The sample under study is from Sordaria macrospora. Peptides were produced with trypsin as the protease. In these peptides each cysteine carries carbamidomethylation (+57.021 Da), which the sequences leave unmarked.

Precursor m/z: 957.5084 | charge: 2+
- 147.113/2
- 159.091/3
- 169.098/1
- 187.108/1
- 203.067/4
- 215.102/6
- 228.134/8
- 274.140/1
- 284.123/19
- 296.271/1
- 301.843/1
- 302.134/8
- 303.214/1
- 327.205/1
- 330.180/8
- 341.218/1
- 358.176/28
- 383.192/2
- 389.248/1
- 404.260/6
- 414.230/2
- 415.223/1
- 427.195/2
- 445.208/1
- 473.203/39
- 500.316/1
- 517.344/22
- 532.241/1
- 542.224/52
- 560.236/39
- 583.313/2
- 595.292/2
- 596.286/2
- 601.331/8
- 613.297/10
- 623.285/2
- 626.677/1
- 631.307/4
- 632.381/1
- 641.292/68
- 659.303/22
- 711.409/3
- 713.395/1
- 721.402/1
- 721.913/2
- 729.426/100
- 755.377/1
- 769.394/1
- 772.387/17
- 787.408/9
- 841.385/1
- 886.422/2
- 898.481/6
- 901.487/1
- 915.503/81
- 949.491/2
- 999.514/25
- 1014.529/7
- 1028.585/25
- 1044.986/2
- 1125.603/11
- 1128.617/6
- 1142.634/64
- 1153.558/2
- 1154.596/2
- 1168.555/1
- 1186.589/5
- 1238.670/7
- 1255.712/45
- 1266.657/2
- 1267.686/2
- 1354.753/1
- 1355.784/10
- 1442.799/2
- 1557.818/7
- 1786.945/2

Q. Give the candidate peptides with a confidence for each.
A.
#1 [Gln->pyro-Glu]-QFVDSVINIWPDLTRK (confidence 0.99)

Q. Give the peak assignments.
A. y1 = 147.113; y2 = 303.214; y3 = 404.260; y4 = 517.344; y5 = 632.381; y6 = 729.426; y7 = 915.503; y8 = 1028.585; y9 = 1142.634; y10 = 1255.712; y12(2+) = 721.402; b3 = 358.176; b4 = 473.203; b5 = 560.236; b6 = 659.303; b7 = 772.387; b8 = 886.422; b9 = 999.514; y4-17 = 500.316; y6-18 = 711.409; y7-17 = 898.481; y9-17 = 1125.603; b5-18 = 542.224; b6-18 = 641.292; b10-17 = 1168.555; a3 = 330.180; a4 = 445.208; a5 = 532.241; a6 = 631.307; int(SV-18) = 169.098; int(SV) = 187.108; int(DS) = 203.067; int(VD) = 215.102; int(IN) = 228.134; int(VDS-18) = 284.123; int(VDS) = 302.134; int(VIN) = 327.205; int(INI) = 341.218; immonium W = 159.091

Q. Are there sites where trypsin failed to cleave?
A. Missed cleavage count: 1; located after R15.

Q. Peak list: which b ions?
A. b3, b4, b5, b6, b7, b8 and b9.